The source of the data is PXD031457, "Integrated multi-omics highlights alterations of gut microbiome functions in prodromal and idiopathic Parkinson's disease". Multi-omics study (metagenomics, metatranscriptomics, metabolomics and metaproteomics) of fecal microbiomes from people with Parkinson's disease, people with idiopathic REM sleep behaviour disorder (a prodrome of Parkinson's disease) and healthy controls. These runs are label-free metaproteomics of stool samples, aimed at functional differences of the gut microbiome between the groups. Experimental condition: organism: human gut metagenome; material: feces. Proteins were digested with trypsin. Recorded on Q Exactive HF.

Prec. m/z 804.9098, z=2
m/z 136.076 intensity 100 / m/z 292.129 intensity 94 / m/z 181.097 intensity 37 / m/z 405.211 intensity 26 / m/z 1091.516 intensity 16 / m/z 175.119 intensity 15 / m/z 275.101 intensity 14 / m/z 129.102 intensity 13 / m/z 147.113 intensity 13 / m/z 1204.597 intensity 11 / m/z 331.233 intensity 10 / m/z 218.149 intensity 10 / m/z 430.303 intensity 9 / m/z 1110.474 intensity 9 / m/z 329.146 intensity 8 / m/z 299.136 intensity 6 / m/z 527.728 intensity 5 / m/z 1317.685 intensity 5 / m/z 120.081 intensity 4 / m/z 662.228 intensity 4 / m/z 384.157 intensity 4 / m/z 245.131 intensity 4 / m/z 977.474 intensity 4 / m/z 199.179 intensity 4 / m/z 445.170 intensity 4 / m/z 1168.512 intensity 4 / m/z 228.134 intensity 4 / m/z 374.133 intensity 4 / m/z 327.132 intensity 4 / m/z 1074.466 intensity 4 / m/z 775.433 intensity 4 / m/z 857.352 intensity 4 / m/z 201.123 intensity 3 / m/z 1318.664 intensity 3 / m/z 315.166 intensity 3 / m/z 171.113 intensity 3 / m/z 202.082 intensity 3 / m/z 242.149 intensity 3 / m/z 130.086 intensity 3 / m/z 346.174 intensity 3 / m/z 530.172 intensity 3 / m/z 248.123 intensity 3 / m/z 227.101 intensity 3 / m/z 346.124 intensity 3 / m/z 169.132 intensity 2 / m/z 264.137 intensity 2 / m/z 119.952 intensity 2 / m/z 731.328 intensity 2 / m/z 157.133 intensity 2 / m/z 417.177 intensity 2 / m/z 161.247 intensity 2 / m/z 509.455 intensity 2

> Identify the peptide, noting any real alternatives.
YQLINSDSEEVLAK
Conf.: near certain, 99%

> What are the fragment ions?
y1 147.113
y2 218.149
y3 331.233
y4 430.303
y9 977.474
y10 1091.516
y11 1204.597
y12 1317.685
b2 292.129
b3 405.211
y1-H2O 129.102
y1-NH3 130.086
y2-NH3 201.123
b2-NH3 275.101
a2 264.137
internal NS 202.082
internal IN 228.134
internal QL 242.149
internal INS 315.166
internal SEE 346.124
Imm-Y 136.076